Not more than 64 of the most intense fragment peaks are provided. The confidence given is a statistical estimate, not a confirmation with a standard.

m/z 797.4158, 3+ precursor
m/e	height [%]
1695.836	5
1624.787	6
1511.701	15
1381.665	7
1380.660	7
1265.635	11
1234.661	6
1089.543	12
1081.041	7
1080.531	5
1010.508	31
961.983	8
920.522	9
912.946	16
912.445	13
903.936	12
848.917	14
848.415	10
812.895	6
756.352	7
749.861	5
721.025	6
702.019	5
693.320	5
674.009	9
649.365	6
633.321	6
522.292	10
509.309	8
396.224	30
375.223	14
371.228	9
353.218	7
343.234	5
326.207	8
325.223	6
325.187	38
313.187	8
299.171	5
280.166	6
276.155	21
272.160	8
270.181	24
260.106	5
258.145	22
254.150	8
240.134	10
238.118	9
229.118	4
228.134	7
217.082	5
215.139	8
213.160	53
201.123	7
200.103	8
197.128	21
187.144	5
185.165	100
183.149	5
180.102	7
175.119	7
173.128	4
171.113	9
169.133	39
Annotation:
m/z 185.165: a2
m/z 213.160: b2
m/z 169.133: internal PV-28
m/z 325.187: internal PVQ
m/z 1010.508: y17^2
m/z 396.224: internal PVQA
m/z 270.181: b3
m/z 258.145: y2-18
m/z 197.128: internal PV
m/z 276.155: y2
m/z 912.946: y15^2+i
m/z 1511.701: y12
m/z 848.917: y14^2+i
m/z 375.223: y3
m/z 912.445: y15^2
m/z 1089.543: y19^2
m/z 903.936: y15-17^2
m/z 1265.635: y10
m/z 848.415: y14^2
m/z 522.292: y4
m/z 371.228: b4
m/z 920.522: y7
m/z 171.113: internal LG
m/z 509.309: internal PVQAI
m/z 200.103: internal QA
m/z 272.160: internal LGT
m/z 313.187: internal QAI
m/z 961.983: y16^2
m/z 254.150: internal LGT-18
m/z 353.218: b4-18
m/z 1081.041: y19-18^2+i
m/z 756.352: y12^2
m/z 1381.665: y11+i
m/z 228.134: internal VQ
m/z 1380.660: y11
m/z 201.123: internal VE-28
m/z 633.321: y10^2
m/z 812.895: y13^2
m/z 1624.787: y13
m/z 217.082: internal DT
m/z 343.234: a4
m/z 299.171: internal VQA
m/z 1695.836: y14
m/z 1080.531: y19-18^2
m/z 229.118: internal VE
Sequence: VLGTPVQAIMDTEDRELFVEK
Chance of being right: 0.99
Mods: none; Molecular formula: C105H172N26O35S; Precursor error: +2.4 ppm; Precursor neutral mass: 2389.226 Da

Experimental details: Digestion protease: trypsin. Acquired on Q Exactive with HCD.